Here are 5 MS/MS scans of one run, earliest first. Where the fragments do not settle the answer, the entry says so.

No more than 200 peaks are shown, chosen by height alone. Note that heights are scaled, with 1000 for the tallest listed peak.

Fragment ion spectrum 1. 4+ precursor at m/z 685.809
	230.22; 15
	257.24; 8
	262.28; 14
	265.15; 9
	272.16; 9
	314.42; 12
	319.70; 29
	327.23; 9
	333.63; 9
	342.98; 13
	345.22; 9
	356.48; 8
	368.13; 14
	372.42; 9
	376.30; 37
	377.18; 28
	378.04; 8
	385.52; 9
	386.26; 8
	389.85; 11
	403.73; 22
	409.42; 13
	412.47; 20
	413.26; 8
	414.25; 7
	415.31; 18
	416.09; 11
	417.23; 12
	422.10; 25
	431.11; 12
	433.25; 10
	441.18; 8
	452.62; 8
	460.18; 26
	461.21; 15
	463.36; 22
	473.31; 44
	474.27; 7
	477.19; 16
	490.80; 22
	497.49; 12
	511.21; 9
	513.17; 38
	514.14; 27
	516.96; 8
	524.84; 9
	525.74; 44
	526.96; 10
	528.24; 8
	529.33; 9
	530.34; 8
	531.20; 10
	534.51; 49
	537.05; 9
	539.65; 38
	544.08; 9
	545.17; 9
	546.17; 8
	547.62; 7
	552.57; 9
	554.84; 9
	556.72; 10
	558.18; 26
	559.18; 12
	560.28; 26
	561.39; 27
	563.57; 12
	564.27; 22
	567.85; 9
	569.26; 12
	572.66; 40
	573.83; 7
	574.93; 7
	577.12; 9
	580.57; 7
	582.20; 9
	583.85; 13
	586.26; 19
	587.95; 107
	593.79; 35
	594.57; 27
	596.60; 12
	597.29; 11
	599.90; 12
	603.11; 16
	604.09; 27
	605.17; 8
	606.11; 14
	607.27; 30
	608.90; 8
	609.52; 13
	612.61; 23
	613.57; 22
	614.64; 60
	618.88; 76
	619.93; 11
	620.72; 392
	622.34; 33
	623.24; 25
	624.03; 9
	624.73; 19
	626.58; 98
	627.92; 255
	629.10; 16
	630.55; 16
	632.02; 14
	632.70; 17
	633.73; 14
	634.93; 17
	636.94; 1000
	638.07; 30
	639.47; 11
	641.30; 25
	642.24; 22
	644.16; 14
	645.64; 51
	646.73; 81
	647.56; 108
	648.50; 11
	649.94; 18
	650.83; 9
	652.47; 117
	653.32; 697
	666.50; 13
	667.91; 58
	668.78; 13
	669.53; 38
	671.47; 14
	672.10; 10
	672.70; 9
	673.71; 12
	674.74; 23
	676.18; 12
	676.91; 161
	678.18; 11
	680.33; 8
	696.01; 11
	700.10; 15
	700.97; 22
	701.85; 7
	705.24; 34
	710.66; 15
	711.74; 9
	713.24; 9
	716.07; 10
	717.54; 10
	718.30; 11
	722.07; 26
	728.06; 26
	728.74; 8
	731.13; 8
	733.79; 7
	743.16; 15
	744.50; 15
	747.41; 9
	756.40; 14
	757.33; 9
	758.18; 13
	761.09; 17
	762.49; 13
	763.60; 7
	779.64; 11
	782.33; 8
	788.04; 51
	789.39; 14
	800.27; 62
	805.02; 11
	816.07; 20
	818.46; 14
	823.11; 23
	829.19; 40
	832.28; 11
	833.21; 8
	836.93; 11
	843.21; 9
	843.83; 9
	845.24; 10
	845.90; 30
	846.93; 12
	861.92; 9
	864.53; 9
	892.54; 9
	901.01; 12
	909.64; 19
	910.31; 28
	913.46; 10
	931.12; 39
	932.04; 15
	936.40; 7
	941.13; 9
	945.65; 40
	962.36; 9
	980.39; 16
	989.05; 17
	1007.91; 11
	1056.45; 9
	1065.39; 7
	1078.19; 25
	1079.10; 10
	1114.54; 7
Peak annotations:
376.30  y1+
788.04  y9++
945.65  y12++
460.18  b2+
Best candidate: (+229.16)-DDS(+79.97)HSAEDSEDEK(+229.16)EDHK(+229.16) - about even; alternatively (+229.16)-DDSHS(+79.97)AEDSEDEK(+229.16)EDHK(+229.16) - about even
The doubt is over which residue is modified.

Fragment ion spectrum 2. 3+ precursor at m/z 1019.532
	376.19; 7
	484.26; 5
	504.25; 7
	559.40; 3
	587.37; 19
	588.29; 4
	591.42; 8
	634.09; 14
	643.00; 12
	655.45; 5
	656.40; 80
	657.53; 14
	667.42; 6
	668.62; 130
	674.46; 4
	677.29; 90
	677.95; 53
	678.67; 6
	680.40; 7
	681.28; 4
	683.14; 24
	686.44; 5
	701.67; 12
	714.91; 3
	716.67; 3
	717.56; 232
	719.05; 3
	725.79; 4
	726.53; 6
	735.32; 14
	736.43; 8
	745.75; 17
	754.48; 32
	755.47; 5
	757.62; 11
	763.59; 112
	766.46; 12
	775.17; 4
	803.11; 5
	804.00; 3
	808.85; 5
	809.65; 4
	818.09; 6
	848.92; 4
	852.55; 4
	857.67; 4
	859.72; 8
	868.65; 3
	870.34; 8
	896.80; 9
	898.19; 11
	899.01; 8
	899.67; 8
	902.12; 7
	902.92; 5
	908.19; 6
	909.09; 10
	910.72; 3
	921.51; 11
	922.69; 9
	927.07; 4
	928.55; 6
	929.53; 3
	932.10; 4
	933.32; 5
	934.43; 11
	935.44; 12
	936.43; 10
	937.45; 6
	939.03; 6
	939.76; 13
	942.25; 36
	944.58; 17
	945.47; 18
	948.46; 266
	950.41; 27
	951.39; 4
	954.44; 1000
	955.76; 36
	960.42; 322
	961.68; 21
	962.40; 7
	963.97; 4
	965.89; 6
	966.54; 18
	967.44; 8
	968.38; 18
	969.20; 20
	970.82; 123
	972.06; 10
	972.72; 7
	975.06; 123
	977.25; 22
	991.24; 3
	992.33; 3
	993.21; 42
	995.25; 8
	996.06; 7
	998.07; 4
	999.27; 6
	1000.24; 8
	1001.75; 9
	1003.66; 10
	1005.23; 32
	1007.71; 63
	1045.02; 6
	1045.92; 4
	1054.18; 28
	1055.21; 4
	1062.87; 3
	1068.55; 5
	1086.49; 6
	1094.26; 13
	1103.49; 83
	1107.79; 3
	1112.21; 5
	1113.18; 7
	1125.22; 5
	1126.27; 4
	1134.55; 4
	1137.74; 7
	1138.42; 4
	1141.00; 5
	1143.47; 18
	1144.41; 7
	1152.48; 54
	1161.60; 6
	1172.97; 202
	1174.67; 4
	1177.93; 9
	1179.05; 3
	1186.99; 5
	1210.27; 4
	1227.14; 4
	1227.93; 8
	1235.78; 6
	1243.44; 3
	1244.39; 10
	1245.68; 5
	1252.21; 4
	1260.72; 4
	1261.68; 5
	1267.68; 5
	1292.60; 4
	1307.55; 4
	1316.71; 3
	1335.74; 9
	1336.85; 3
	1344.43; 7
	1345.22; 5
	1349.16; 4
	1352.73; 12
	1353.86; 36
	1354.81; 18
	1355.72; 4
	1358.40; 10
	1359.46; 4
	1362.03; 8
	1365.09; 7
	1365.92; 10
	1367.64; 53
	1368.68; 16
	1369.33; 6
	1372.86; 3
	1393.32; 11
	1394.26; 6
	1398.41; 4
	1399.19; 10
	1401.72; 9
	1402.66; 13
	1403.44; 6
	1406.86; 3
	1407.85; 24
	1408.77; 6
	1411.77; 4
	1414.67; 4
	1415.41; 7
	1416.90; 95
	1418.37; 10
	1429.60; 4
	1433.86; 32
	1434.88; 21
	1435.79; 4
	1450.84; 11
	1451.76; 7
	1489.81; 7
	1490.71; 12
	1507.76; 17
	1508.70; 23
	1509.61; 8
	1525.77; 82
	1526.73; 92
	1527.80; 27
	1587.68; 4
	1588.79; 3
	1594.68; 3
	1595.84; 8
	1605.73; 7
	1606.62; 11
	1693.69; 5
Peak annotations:
1525.77  y13+
763.59  y13++
1054.18  y16++
754.48  b2+
950.41  b4+
1007.71  b5+
683.14  b6++
1508.70  y13-NH3+
1005.23  y16-H3PO4++
656.40  b2-H3PO4+
1433.86  b7-H3PO4+
948.46  b11-H2O++
717.56  b7-H3PO4++ or y5-H2O+
1103.49  y17++ or y18-H3PO4++
657.53  b2-H3PO4+ iso1
755.47  b2+ iso1
951.39  b4+ iso1
1434.88  b7-H3PO4+ iso1
1509.61  y13-NH3+ iso1
1526.73  y13+ iso1
Best candidate: (+229.16)-K(+229.16)S(+79.97)PVGK(+229.16)S(+79.97)PPSTGSTYGSSQK(+229.16) - highly likely
Backbone bonds with an ion: 5 of 19

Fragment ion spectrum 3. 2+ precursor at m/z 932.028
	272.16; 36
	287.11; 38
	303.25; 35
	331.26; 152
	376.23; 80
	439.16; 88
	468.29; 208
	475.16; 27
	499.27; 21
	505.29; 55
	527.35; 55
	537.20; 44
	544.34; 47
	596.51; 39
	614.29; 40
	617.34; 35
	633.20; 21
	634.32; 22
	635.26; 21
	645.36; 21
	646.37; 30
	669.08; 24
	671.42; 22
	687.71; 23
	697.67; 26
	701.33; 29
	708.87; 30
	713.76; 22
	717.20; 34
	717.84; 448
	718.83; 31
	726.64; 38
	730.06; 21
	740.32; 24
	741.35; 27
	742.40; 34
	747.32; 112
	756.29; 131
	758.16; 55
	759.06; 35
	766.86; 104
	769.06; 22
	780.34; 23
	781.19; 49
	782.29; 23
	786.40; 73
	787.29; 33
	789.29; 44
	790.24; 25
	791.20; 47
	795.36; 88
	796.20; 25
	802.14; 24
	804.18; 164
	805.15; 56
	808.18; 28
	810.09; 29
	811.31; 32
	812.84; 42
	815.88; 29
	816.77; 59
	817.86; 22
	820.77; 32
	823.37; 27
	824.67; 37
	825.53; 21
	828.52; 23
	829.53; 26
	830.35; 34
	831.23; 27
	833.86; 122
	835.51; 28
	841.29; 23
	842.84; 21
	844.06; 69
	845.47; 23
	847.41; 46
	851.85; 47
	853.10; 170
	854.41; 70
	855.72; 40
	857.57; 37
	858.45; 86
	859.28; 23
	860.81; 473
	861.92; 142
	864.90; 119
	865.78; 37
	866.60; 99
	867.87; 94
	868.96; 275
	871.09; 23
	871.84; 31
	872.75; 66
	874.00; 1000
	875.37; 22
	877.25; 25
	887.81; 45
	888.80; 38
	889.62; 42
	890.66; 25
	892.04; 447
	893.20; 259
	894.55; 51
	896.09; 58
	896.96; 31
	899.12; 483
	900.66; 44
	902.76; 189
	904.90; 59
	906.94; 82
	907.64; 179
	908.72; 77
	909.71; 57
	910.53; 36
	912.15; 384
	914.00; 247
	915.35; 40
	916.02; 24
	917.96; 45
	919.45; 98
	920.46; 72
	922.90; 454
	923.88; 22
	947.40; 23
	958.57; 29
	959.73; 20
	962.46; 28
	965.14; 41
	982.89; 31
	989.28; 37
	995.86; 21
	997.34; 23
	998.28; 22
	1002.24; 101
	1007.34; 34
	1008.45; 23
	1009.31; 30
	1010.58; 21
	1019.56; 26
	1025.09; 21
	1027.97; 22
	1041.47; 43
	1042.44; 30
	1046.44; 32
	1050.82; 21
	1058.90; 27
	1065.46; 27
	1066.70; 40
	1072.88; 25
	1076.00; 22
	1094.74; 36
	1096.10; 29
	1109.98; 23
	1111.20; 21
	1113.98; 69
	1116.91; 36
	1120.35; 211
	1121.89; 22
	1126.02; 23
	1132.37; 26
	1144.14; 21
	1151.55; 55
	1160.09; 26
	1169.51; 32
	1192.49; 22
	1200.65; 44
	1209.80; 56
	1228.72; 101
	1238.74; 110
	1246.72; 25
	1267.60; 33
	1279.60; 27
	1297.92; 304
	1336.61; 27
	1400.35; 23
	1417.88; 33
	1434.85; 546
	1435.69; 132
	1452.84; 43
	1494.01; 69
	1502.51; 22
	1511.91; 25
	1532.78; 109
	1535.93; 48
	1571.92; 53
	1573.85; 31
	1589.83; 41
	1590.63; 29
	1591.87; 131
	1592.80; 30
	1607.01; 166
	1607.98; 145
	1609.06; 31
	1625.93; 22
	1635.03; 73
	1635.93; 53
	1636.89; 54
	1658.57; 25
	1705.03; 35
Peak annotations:
272.16  y2+
468.29  y4+
1336.61  y10+
1532.78  y12+
766.86  y12++
331.26  b1+
527.35  b3+
614.29  b4+
671.42  b5+
1228.72  b8+
1591.87  b11+
894.55  y6-H3PO4+
1094.74  y8-H3PO4+
1238.74  y10-H3PO4+
1434.85  y12-H3PO4+
717.84  y12-H3PO4++
1297.92  b9-H3PO4+
1494.01  b11-H3PO4+
1573.85  b11-H2O+
303.25  a1+
747.32  b11-H3PO4++ or b10++
922.90  prec-H2O++
1592.80  b11+ iso1
Best candidate: (+229.16)-TPVSGSLK(+229.16)S(+79.97)PVPR - almost certain
Backbone bonds with an ion: 7 of 12

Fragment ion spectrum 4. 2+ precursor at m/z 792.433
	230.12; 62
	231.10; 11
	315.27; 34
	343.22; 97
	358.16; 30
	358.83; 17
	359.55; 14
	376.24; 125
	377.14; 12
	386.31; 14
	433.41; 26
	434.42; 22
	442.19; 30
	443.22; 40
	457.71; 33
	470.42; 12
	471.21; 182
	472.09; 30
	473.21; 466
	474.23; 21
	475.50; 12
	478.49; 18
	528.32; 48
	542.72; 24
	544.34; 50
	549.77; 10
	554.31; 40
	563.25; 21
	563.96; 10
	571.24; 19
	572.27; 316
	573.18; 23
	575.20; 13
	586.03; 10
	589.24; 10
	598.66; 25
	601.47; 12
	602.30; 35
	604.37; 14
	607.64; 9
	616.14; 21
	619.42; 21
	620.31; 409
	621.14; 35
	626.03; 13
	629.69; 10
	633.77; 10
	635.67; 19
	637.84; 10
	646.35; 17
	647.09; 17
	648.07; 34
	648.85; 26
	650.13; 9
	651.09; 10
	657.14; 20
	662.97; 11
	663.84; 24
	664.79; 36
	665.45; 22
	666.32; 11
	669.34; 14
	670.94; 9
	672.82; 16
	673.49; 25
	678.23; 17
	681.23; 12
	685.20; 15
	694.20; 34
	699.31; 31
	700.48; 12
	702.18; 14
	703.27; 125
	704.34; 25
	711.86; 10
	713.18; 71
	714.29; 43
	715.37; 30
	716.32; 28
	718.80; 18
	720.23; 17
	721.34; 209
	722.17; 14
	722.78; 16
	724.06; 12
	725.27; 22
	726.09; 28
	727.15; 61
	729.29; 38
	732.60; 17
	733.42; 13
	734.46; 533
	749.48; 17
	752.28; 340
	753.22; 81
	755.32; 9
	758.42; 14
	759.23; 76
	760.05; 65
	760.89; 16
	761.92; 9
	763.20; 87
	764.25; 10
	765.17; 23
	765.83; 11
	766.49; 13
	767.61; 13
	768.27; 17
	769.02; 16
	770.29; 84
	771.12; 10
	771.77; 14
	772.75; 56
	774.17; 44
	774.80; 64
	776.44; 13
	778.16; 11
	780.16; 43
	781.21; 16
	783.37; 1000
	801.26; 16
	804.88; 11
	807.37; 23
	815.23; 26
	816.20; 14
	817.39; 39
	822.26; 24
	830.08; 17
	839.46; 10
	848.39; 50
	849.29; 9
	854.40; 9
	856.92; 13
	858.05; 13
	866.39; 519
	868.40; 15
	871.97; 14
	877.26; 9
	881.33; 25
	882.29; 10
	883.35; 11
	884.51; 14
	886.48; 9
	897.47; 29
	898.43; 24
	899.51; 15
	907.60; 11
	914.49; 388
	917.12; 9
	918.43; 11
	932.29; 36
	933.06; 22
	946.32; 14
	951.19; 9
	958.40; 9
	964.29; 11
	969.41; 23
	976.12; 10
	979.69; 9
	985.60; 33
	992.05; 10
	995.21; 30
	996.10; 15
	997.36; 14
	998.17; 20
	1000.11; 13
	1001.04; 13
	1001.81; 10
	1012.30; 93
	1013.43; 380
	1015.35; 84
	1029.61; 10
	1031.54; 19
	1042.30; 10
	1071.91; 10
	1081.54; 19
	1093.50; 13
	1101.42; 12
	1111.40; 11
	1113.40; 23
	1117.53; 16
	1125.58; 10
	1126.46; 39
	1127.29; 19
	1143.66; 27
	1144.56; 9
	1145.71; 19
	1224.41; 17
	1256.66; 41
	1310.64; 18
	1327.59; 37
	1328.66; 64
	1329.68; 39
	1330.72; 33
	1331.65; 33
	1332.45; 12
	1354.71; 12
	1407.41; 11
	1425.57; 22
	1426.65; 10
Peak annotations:
376.24  y1+
473.21  y2+
620.31  y3+
1012.30  y6+
1113.40  y7+
343.22  b1+
471.21  b2+
572.27  b3+
358.16  y1-H2O+
602.30  y3-H2O+
703.27  y4-H3PO4+
817.39  y5-H3PO4+
914.49  y6-H3PO4+
1015.35  y7-H3PO4+
1143.66  y8-H3PO4+
554.31  b3-H2O+
866.39  b6-H3PO4+
1013.43  b7-H3PO4+
315.27  a1+
443.22  a2+
544.34  a3+
377.14  y1+ iso1
472.09  b2+ iso1
474.23  y2+ iso1
573.18  b3+ iso1
621.14  y3+ iso1
704.34  y4-H3PO4+ iso1
1144.56  y8-H3PO4+ iso1
Best candidate: (+229.16)-LQTPNT(+79.97)FPK(+229.16) - almost certain
Backbone bonds with an ion: 6 of 8

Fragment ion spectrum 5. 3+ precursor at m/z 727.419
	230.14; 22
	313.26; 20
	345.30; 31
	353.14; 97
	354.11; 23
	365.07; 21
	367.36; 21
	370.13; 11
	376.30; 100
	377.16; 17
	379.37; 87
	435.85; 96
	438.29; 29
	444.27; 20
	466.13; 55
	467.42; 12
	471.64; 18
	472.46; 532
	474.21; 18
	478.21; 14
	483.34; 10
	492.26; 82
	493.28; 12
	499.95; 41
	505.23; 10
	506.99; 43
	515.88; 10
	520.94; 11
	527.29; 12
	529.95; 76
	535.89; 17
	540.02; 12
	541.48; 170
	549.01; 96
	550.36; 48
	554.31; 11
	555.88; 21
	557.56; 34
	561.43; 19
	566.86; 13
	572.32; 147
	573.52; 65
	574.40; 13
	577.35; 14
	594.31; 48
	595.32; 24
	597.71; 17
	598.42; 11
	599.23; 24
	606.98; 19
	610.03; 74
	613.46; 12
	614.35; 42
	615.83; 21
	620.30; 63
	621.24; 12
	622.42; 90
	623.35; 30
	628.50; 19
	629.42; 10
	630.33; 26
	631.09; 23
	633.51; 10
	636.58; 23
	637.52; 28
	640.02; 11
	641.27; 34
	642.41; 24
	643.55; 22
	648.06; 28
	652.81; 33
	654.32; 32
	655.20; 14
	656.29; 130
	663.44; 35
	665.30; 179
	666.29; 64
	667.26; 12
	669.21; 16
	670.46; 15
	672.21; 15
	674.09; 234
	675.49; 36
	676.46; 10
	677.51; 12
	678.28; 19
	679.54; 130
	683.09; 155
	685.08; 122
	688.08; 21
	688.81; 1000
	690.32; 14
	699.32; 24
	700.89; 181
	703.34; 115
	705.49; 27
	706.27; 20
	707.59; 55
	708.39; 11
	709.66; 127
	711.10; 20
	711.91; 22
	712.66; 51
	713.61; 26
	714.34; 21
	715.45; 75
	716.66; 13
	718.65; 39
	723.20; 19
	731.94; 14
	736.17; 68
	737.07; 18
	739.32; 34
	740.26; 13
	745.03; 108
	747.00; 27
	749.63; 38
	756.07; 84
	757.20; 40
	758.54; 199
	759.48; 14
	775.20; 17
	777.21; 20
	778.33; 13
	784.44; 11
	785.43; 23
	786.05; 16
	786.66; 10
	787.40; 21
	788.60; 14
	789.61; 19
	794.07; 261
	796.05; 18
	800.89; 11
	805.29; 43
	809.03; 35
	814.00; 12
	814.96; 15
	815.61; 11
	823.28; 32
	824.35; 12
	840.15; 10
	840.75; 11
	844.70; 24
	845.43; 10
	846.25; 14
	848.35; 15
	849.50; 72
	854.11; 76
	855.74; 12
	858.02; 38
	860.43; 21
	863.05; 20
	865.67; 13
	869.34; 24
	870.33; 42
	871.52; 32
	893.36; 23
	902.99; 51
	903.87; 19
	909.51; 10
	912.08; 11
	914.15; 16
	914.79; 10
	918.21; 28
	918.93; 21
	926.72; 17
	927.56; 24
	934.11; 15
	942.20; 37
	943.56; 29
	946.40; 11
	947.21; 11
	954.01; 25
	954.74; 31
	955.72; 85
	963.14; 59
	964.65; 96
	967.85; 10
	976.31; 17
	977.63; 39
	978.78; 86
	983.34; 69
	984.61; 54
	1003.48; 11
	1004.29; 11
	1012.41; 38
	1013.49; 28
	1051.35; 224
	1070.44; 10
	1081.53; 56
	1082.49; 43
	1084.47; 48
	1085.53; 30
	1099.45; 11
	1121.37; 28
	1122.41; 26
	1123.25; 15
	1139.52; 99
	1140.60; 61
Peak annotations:
376.30  y1+
472.46  y4++
656.29  y7++
345.30  b1+
620.30  b3+
379.37  b4++
435.85  b5++
1139.52  b8-H3PO4+
675.49  b10-H3PO4++
854.11  b11-H3PO4++
492.26  b2+ or b6++
377.16  y1+ iso1
621.24  b3+ iso1
1140.60  b8-H3PO4+ iso1
Best candidate: (+229.16)-DFQHLISS(+79.97)PLK(+229.16)K(+229.16) - highly likely
Backbone bonds with an ion: 6 of 11

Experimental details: The specimen is from Homo sapiens. Nuclear/cytosolic fractionation; LysC/trypsin digestion, TMT labelling and pooling, Fe-NTA phosphopeptide enrichment, high-pH reversed-phase fractionation (6 fractions); nanoLC on Accucore150 C18, Orbitrap Fusion Lumos, SPS-MS3 TMT. Recorded for this sample: strain: HEK293T; material: cells; extract: phosphopeptide enrichment (Fe-NTA); fraction: 1. Digestion was done with trypsin. Instrument and fragmentation method: Orbitrap Fusion Lumos, CID. Fragment tolerance: 0.5 m/z.